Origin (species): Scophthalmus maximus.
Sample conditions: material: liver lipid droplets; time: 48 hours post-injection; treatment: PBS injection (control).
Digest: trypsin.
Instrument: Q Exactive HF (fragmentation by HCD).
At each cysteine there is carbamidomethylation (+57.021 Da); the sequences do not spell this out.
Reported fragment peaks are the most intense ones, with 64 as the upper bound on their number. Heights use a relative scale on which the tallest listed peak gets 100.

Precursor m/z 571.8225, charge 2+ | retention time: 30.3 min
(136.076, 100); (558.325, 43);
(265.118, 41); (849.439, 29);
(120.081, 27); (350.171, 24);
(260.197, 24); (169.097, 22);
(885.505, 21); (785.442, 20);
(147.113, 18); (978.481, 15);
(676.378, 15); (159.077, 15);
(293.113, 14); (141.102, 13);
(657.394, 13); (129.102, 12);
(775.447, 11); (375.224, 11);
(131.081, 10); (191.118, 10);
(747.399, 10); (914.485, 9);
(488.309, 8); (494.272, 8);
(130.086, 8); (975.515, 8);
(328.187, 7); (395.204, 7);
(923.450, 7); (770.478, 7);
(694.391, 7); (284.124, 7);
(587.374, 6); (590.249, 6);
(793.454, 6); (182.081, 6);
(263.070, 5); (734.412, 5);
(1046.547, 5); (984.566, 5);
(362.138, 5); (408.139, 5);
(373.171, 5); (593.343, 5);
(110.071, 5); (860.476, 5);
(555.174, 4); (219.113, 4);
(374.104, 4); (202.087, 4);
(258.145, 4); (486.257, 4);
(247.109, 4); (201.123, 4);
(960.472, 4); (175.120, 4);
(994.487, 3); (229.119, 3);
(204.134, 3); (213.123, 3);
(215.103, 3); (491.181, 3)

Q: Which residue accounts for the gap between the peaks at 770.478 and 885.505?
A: They sit 115.027 apart, and that matches aspartate (D) (residue mass 115.027).

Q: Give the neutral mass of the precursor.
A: 1141.630 Da, found by subtracting 1.00728 from the m/z and multiplying the difference by 2.

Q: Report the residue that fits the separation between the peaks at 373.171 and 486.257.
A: The step is 113.086; leucine or isoleucine (L/I) has residue mass 113.084 and matches it.

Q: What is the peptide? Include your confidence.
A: SAVDLVPGTGVK
Estimated probability: 99%
Other contenders: n/a

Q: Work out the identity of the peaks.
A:
| m/z | ion |
|---|---|
| 147.113 | y1 |
| 558.325 | y6 |
| 657.394 | y7 |
| 770.478 | y8 |
| 885.505 | y9 |
| 984.566 | y10 |
| 159.077 | b2 |
| 258.145 | b3 |
| 373.171 | b4 |
| 486.257 | b5 |
| 129.102 | y1-H2O |
| 130.086 | y1-NH3 |
| 131.081 | a2 |
| 328.187 | int. VDL |
Another precursor seems to contribute: YEDM(ox)VLDLK/2 at m/z 571.28, with y2 260.197, b2 293.113, y3 375.224, b3 408.139, y4 488.309, b4 555.174, y5 587.374, y6 734.412, y7 849.439, y8 978.481